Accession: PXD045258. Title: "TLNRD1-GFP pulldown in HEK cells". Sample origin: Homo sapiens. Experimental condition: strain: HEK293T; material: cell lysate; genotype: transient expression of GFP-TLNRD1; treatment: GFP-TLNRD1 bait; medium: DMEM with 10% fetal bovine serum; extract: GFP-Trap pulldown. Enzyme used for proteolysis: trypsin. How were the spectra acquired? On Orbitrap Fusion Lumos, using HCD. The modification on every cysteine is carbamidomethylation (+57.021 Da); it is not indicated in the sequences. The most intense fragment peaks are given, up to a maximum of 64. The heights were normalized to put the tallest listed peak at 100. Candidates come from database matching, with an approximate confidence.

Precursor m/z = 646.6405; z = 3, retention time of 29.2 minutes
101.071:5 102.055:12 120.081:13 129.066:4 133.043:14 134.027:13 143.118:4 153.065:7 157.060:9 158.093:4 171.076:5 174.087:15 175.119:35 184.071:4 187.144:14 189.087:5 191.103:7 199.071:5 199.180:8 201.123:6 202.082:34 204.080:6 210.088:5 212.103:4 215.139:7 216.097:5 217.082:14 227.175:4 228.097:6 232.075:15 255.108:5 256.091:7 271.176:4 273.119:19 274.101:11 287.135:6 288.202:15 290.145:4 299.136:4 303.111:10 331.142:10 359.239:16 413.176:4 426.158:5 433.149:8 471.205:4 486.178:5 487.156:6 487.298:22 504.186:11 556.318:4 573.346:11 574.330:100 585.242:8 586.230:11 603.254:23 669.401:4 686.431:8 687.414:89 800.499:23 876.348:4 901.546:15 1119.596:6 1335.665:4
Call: not identified
Measured neutral mass: 1936.900 Da